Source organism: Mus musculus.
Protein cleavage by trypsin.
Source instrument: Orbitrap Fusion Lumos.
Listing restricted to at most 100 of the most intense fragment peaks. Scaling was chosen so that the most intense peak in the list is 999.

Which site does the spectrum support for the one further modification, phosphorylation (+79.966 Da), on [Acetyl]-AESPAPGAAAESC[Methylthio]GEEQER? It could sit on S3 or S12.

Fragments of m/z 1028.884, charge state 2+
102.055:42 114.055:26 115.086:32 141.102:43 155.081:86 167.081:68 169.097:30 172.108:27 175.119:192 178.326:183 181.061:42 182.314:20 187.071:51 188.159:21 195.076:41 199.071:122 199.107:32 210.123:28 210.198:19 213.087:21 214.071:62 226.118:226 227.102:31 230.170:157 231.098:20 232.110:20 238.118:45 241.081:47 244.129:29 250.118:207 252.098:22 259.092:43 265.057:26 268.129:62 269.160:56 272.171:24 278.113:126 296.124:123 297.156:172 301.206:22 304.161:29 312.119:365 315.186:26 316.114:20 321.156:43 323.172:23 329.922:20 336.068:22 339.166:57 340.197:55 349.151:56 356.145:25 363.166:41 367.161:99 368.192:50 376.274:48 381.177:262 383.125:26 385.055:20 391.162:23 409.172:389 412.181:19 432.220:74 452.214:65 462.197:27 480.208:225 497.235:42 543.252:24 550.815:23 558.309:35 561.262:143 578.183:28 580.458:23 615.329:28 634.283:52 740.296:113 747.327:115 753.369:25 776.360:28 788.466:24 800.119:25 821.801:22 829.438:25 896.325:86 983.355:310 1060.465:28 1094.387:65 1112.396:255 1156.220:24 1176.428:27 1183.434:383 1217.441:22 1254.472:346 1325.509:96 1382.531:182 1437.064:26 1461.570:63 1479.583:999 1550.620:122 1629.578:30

Modified at S3: [Acetyl]-AES[Phospho]PAPGAAAESC[Methylthio]GEEQER. Agreement with y10 at 1183.434, y11 at 1254.472 and y14 at 1479.583 is found for S3 but not for S12.

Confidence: high
Assignments: Imm-E (102.055), b1 (114.055), internal-PA-CO (141.102), internal-PG (155.081), internal-PA (169.097), y1 (175.119), internal-GE (187.071), internal-APG (226.118), internal-EE-CO (231.098), internal-EE-H2O (241.081), internal-EE (259.092), internal-S[Phospho]P (265.057), internal-APGA (297.156), y2 (304.161), b3-H3PO4 (312.119), internal-GEE (316.114), internal-PAPG (323.172), internal-C[Methylthio]GE (336.068), internal-PGAAA (368.192), b4-H3PO4 (409.172), y3 (432.220), b5-H3PO4 (480.208), internal-PGAAAE (497.235), y4-H2O (543.252), y4 (561.262), b5 (578.183), b7-H3PO4 (634.283), y14++ (740.296), y6 (747.327), b9-H3PO4 (776.360), y7 (896.325), y8 (983.355), y9-H2O (1094.387), y9 (1112.396), y10 (1183.434), y11 (1254.472), y12 (1325.509), y13 (1382.531), y14-H2O (1461.570), y14 (1479.583), y15 (1550.620)